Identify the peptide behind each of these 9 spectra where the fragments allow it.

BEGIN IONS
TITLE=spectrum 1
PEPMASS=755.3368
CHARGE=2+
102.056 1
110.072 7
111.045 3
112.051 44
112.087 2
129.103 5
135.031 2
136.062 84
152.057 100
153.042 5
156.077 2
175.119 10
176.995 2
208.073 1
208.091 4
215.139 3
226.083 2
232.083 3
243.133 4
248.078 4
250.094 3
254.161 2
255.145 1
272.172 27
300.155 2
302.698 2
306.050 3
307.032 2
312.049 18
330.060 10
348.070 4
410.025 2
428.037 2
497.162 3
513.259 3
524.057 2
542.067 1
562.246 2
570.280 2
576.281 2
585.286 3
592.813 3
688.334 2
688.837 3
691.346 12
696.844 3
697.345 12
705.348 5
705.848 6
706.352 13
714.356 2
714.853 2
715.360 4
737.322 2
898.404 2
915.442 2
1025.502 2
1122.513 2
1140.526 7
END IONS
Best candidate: LEGSPEQSRSS[Phospho]PR [fair]; or LEGSPEQS[Phospho]RSSPR [speculative]; or LEGSPEQSRS[Phospho]SPR [speculative]
Positional isomers that this scan does not fully resolve.
From protein: Polarized growth protein Boi2 (NCU06648, Q7S7I3)
Residues: 566-578
Fragment matches under the best match: 102.056 (Imm-E), 112.087 (Imm-R-NH3), 175.119 (y1), 215.139 (a2), 243.133 (b2), 254.161 (y2-H2O), 255.145 (y2-NH3), 272.172 (y2), 300.155 (b3), 513.259 (y9-H3PO4++), 562.246 (y9++), 585.286 (y11-H3PO4++), 706.352 (precursor-H3PO4++), 1025.502 (y9-H3PO4), 1140.526 (b11-H3PO4)

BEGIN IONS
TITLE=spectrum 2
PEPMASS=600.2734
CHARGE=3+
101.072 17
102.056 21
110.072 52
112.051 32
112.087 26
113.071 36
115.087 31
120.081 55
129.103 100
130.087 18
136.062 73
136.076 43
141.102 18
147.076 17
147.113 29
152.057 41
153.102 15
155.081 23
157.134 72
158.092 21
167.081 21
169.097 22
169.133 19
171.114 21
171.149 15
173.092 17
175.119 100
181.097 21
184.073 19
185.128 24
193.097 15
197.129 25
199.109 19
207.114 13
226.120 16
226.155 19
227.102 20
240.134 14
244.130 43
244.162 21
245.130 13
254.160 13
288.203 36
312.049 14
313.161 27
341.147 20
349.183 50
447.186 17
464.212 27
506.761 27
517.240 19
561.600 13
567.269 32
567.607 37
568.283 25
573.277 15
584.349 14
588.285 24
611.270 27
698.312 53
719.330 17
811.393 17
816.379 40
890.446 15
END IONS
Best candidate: ALSGHNLS[Phospho]QLSFDSSR [fair]; or ALS[Phospho]GHNLSQLSFDSSR [speculative]
Positional isomers that this scan does not fully resolve.
From protein: Uncharacterized protein (NCU08889, V5IMH5)
Residues: 1226-1241
Fragment matches under the best match: 101.072 (Imm-Q), 110.072 (Imm-H), 112.087 (Imm-R-NH3), 120.081 (Imm-F), 157.134 (a2), 158.092 (y1-NH3), 175.119 (y1), 185.128 (b2), 244.162 (a3), 341.147 (y6-NH3++), 349.183 (y3), 447.186 (y4-NH3), 464.212 (y4), 611.270 (y5), 698.312 (y6), 811.393 (y7), 890.446 (b9-H3PO4)

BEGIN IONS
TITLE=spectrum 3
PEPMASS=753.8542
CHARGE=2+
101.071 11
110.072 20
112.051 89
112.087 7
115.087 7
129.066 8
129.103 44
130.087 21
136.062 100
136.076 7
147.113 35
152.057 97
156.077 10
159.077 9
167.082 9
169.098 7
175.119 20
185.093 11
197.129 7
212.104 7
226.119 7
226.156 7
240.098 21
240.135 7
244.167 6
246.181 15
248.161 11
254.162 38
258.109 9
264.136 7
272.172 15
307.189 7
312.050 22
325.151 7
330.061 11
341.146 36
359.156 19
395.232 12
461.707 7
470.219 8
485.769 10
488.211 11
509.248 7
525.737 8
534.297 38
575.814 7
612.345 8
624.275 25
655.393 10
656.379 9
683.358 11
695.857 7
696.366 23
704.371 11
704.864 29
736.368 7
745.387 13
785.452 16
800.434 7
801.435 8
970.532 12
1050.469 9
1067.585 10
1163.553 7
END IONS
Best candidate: RPAS[Phospho]DDPSGGQLVK [firm]
Molecular formula: C59H100N19O25P
Monoisotopic mass: 1505.6875 Da
Cleavages seen: 4 of 13
From protein: U5 snRNP complex subunit (NCU05797, Q7S5P6)
Residues: 6-19
Fragment matches: 101.071 (Imm-Q), 112.087 (Imm-R-NH3), 129.103 (y1-H2O), 130.087 (y1-NH3), 147.113 (y1), 246.181 (y2), 254.162 (b2), 307.189 (b3-H2O), 461.707 (b10-H3PO4++), 509.248 (b5-H3PO4), 525.737 (b11-H3PO4++), 624.275 (b6-H3PO4), 704.864 (precursor-H3PO4++), 785.452 (y8), 1050.469 (b11-H3PO4), 1163.553 (b12-H3PO4)

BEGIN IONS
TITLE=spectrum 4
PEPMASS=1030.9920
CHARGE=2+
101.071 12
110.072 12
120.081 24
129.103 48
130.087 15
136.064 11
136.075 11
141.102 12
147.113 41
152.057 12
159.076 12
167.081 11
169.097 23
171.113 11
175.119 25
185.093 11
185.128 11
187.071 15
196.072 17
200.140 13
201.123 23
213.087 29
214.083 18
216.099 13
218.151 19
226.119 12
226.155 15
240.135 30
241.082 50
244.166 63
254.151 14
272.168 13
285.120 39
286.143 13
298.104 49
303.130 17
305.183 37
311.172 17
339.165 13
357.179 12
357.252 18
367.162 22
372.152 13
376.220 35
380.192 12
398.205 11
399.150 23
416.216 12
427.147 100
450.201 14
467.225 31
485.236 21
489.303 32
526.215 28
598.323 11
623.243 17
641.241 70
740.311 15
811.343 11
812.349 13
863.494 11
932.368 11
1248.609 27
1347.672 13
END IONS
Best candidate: GSSALSLVSNDS[Phospho]SSSLLASAK [tentative]; or GSSALSLVS[Phospho]NDSSSSLLASAK [speculative]; or GSSALSLVSNDSSSS[Phospho]LLASAK [speculative]; or GSSALSLVSNDSSS[Phospho]SLLASAK [speculative]
Positional isomers that this scan does not fully resolve.
From protein: Vps52/Sac2 family protein (NCU05273, Q7S8L0)
Residues: 48-68
Fragment matches under the best match: 129.103 (y1-H2O), 130.087 (y1-NH3), 147.113 (y1), 200.140 (y2-H2O), 201.123 (y2-NH3), 214.083 (b3-H2O), 218.151 (y2), 285.120 (b4-H2O), 303.130 (b4), 305.183 (y3), 376.220 (y4), 398.205 (b5-H2O), 416.216 (b5), 485.236 (b6-H2O), 489.303 (y5), 598.323 (b7-H2O), 863.494 (y9), 1248.609 (y13-H3PO4), 1347.672 (y14-H3PO4)

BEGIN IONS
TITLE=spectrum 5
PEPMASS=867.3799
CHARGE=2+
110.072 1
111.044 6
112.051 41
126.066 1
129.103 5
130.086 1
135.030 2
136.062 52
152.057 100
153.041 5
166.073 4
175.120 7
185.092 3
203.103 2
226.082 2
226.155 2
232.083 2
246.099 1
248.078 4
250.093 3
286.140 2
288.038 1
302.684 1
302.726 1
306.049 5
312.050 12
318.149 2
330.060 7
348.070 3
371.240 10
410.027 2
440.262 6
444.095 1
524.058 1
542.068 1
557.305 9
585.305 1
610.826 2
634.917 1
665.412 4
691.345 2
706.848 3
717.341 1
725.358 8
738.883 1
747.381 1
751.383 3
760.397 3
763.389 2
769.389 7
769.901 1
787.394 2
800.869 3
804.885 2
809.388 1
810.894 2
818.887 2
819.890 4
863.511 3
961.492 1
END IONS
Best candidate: TTT[Phospho]SNTSPTPKS[Phospho]PVR [speculative]; or TTTS[Phospho]NTSPTPKS[Phospho]PVR [speculative]; or TTTSNTS[Phospho]PTPKS[Phospho]PVR [speculative]; or TTTSNT[Phospho]SPTPKS[Phospho]PVR [speculative]
Positional isomers that this scan does not fully resolve.
From protein: Uncharacterized protein (NCU04590, Q1K651)
Residues: 131-145
Fragment matches under the best match: 175.120 (y1), 185.092 (b2-H2O), 203.103 (b2), 286.140 (b3-H3PO4), 371.240 (y3), 440.262 (y4-H3PO4), 665.412 (y6-H3PO4), 717.341 (y13-H3PO4++), 763.389 (y6), 863.511 (y8-H3PO4), 961.492 (y8)

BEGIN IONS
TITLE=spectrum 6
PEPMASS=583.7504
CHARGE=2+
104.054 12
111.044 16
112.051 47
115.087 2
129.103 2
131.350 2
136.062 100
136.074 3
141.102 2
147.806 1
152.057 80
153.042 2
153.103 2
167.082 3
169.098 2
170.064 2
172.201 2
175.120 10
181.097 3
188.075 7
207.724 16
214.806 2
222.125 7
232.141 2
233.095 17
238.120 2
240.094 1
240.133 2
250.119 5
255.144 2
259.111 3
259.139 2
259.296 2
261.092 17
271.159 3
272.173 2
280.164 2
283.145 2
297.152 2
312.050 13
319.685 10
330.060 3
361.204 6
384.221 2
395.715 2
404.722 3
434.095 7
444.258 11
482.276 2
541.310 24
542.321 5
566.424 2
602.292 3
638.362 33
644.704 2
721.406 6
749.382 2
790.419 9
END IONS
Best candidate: MEST[Phospho]PPPATR [firm]
Molecular formula: C45H76N13O19PS
Monoisotopic mass: 1165.4839 Da
Cleavages seen: 5 of 9
From protein: Coronin (crn, Q7RXM4)
Residues: 427-436
Fragment matches: 104.054 (Imm-M), 175.120 (y1), 233.095 (a2), 259.139 (y2-NH3), 261.092 (b2), 271.159 (y5++), 319.685 (y6++), 361.204 (y7-H3PO4++), 404.722 (y8-H3PO4++), 444.258 (y4), 541.310 (y5), 638.362 (y6), 721.406 (y7-H3PO4)

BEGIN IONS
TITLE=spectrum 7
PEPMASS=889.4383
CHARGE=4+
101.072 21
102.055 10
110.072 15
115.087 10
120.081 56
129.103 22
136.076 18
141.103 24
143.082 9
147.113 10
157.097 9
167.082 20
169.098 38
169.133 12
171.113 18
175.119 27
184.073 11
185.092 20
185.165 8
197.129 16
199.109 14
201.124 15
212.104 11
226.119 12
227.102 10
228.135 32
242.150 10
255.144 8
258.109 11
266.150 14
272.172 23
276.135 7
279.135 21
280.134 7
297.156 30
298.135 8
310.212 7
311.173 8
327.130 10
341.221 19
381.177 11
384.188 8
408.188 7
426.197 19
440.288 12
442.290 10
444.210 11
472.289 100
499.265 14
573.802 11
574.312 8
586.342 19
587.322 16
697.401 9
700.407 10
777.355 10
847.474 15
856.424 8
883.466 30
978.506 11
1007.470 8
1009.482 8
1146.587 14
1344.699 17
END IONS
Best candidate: QESVPQGS[Phospho]PEQAILSPAQPSVPTPAMFIDPSLR [tentative]; or QESVPQGSPEQAILS[Phospho]PAQPSVPTPAMFIDPSLR [speculative]; or QESVPQGSPEQAILSPAQPS[Phospho]VPTPAMFIDPSLR [speculative]
Positional isomers that this scan does not fully resolve.
From protein: Zn(2)-C6 fungal-type domain-containing protein (NCU02012, Q7SFM0)
Residues: 771-803
Fragment matches under the best match: 101.072 (a1), 102.055 (Imm-E), 120.081 (Imm-F), 175.119 (y1), 228.135 (y4-NH3++), 258.109 (b2), 297.156 (PAQ internal), 327.130 (b3-H2O), 384.188 (SPAQ internal), 426.197 (b4-H2O), 444.210 (b4), 472.289 (y4), 573.802 (y10++), 587.322 (y5), 700.407 (y6), 847.474 (y7), 978.506 (y8), 1146.587 (y10), 1344.699 (y12)

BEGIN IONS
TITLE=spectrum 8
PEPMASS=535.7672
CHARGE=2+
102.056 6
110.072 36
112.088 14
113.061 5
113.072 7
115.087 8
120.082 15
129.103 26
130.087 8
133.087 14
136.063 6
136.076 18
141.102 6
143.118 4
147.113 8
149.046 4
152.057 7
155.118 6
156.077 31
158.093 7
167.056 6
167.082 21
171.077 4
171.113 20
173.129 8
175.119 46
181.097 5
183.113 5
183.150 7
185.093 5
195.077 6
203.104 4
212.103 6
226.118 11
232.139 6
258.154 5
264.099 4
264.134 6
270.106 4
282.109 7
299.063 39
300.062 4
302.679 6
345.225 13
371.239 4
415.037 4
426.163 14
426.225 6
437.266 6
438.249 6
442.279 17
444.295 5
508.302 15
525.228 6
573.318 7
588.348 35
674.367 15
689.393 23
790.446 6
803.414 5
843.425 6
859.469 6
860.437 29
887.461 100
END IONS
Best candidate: LS[Phospho]TTGSVLGR [firm]
Molecular formula: C41H76N13O18P
Monoisotopic mass: 1069.5169 Da
Cleavages seen: 7 of 9
From protein: Oxysterol binding protein 1 (NCU00579, V5IQK7)
Residues: 64-73
Fragment matches: 112.088 (Imm-R-NH3), 158.093 (y1-NH3), 175.119 (y1), 183.113 (b2-H3PO4), 232.139 (y2), 345.225 (y3), 444.295 (y4), 588.348 (y6), 689.393 (y7), 790.446 (y8), 859.469 (y9-H3PO4)

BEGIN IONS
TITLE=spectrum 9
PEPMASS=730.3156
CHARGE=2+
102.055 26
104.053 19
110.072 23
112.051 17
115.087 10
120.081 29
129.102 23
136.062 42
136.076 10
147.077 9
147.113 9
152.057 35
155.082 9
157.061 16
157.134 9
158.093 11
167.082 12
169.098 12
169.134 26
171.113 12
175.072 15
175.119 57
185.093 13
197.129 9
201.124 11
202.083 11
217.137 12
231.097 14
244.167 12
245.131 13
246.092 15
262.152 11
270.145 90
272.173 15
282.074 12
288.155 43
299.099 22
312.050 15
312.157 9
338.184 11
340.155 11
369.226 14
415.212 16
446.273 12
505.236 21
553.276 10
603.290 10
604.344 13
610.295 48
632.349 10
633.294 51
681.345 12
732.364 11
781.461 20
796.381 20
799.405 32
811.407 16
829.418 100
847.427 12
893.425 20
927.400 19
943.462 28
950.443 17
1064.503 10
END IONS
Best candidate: SSLMNPVGAS[Phospho]SSSR [speculative]; or SSLMNPVGASSS[Phospho]SR [speculative]; or SSLMNPVGASS[Phospho]SSR [speculative]
Positional isomers that this scan does not fully resolve.
From protein: Nucleotide-sugar transporter (NCU03097, Q7SCZ0)
Residues: 155-168
Fragment matches under the best match: 104.053 (Imm-M), 147.077 (a2), 157.061 (b2-H2O), 158.093 (y1-NH3), 175.072 (b2), 175.119 (y1), 262.152 (y2), 270.145 (b3-H2O), 288.155 (b3), 415.212 (y9-H3PO4++), 505.236 (y5-H3PO4), 633.294 (y7-H3PO4), 732.364 (y8-H3PO4), 829.418 (y9-H3PO4), 927.400 (y9), 943.462 (y10-H3PO4)

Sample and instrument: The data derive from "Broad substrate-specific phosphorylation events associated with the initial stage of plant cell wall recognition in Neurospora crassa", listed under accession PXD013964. This one is from Neurospora crassa. Proteolytic enzyme: trypsin. Measurements were performed with Q Exactive as the instrument.